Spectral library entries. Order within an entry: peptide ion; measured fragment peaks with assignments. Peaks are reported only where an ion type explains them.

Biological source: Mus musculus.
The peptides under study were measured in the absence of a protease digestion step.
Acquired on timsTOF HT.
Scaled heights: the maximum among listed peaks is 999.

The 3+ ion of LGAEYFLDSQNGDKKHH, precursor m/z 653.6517
(343.199; 115) [a4]; (371.188; 133) [b4]; (583.268; 123) [y10 2+]; (639.813; 532) [y11 2+]; (713.345; 153) [y12 2+]; (721.384; 108) [y6]
(794.878; 999) [y13 2+]; (859.405; 323) [y14 2+]; (894.916; 376) [y15 2+]; (923.432; 625) [y16 2+]
Confidence: near certain, 99%

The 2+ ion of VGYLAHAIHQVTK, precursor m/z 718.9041
(248.160; 447) [y2]; (320.163; 313) [b3]; (334.177; 191) [int. GYL]; (347.230; 296) [y3]; (393.222; 142) [int. LAHA]; (405.253; 382) [a4]
(433.250; 153) [b4]; (450.247; 169) [int. AIHQ]; (457.276; 237) [y4-H2O]; (475.290; 572) [y4]; (545.800; 931) [b10 2+]; (559.328; 431) [y10 2+]
(595.332; 689) [b11 2+]; (612.348; 652) [y5]; (636.846; 153) [b12-H2O 2+]; (637.344; 167) [b12-NH3 2+]; (640.858; 260) [y11 2+]; (669.376; 898) [y12 2+]
(684.383; 202) [a7]; (712.378; 749) [b7]; (725.429; 805) [y6]; (796.469; 865) [y7]; (825.464; 507) [b8]; (933.529; 999) [y8]
(962.524; 402) [b9]; (1004.561; 752) [y9]; (1090.579; 176) [b10]; (1091.588; 211) [b10 M+1]; (1189.663; 153) [b11]
Confidence: near certain, 99%